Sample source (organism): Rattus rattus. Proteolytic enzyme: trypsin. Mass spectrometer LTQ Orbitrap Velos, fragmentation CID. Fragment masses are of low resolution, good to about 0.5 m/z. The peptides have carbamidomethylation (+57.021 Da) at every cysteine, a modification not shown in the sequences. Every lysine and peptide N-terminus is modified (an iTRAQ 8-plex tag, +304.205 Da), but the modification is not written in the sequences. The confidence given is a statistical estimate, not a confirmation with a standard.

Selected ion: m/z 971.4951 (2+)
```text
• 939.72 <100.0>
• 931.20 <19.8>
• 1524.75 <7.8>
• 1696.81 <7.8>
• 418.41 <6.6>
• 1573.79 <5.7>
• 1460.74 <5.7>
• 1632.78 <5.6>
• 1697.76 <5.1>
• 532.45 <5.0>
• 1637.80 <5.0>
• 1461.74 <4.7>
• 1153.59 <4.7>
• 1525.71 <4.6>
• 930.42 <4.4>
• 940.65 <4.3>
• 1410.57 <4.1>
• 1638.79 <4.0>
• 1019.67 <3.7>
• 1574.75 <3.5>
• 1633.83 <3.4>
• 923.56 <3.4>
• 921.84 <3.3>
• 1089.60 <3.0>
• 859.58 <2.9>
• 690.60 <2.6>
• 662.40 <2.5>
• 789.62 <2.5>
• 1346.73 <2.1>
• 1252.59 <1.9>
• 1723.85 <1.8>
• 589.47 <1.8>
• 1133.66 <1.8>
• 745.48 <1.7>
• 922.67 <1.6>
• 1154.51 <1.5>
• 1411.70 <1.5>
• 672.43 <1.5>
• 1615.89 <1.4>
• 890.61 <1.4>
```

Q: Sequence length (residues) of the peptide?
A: The peptide has 15 residues.

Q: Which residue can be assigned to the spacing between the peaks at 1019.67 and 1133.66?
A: gap=113.99; residue=asparagine (N); residue mass=114.04

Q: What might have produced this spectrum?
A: INGTVTENM(+15.99)SLTDAR
Chance of being right: 99%
Alternative assignments: none found

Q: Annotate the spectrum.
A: 418.41 -> b1 | 532.45 -> b2 | 589.47 -> b3 | 662.40 -> y6 | 672.43 -> b4-H2O | 690.60 -> b4 | 789.62 -> b5 | 890.61 -> b6 | 923.56 -> y8 | 1019.67 -> b7 | 1133.66 -> b8 | 1153.59 -> y10 | 1154.51 -> y10 isotope | 1524.75 -> y14 | 1525.71 -> y14 isotope | 1696.81 -> b13 | 1697.76 -> b13 isotope

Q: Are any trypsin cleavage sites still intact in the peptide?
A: No missed sites.

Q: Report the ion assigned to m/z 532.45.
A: That peak, m/z 532.45, is b2: the first 2 residues (IN), charge 1+.

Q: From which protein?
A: Tight junction protein 2 (Tjp2, A0ABK0LFN1, Rattus norvegicus), residues 401 to 415; number of other genes with the same peptide: 1.